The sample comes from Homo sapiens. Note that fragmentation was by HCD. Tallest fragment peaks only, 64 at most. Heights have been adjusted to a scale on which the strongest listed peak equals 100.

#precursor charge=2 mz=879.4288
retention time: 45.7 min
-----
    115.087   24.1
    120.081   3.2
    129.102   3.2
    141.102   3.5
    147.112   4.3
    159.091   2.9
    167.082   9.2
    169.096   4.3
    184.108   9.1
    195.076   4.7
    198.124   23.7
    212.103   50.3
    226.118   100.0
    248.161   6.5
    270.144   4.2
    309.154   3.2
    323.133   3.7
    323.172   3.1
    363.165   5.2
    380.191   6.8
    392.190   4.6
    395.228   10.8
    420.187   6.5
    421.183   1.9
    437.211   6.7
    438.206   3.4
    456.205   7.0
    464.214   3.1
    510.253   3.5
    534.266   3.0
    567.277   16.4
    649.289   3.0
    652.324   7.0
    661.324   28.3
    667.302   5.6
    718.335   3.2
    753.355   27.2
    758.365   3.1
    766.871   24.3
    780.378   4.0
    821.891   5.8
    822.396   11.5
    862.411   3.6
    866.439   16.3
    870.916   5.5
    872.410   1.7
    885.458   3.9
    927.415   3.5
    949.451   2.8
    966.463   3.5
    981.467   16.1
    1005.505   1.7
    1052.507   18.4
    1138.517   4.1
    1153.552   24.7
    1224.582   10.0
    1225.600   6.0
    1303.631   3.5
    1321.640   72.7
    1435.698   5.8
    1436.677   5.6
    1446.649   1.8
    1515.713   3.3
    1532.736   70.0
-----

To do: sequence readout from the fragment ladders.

The precursor ion (m/z 879.4288, charge 2+) has a neutral mass of 1756.843 Da.

The y series goes from the C-terminus, and its starting value is water plus a proton (19.018):
y1 147.112: +128.094 = K
y2 248.161: +101.049 = T
y3 395.228: +147.067 = F
y4 510.253: +115.025 = D
y5 567.277: +57.024 = G
y6 753.355: +186.078 = W
y7 866.439: +113.084 = L/I
y8 981.467: +115.028 = D
y9 1052.507: +71.040 = A
y10 1153.552: +101.045 = T
y11 1224.582: +71.030 = A
y12 1321.640: +97.058 = P
y14 1532.736: +211.096 = possibly N + P (order not shown)
Delta mass, final y ion to intact peptide (MH+): 225.11 = possibly P + Q (order not shown)

Reading the b ions from the N-terminus, with a proton (1.007) as the start:
b2 226.118: +225.111 = possibly P + Q (order not shown)
b3 323.172: +97.054 = P
b4 437.211: +114.039 = N
b5 534.266: +97.055 = P
b 1005.505: +471.239 = a stretch of undetermined residues

What the steps support is [gap 225.111]PNPATADLWGDFTK; they leave the rest open. L = Leu or Ile.

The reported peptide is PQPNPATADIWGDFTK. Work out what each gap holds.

PQ accounts for the 225.111 gap (calc. 225.111).
Its calculated mass is 1756.842 Da, and the precursor gives 1756.843.

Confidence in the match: secure, 99%
Marked peaks: 147.112 y1, 248.161 y2, 395.228 y3, 510.253 y4, 567.277 y5, 753.355 y6, 866.439 y7, 981.467 y8, 1052.507 y9, 1153.552 y10, 1224.582 y11, 1321.640 y12, 661.324 y12++, 1532.736 y14, 766.871 y14++, 226.118 b2, 323.172 b3, 437.211 b4, 534.266 b5, 1005.505 b10, 129.102 y1-H2O, 1303.631 y12-H2O, 652.324 y12-H2O++, 1515.713 y14-NH3, 758.365 y14-NH3++, 821.891 y15-H2O++, 822.396 y15-NH3++, 420.187 b4-NH3, 198.124 a2, 870.916 parent-NH3++, 141.102 PA-CO internal, 169.096 PA internal, 184.108 PN-CO internal, 212.103 PN internal, 270.144 PAT internal, 309.154 PNP internal, 380.191 PNPA internal, 456.205 PATAD internal, 120.081 imm(F), 159.091 imm(W)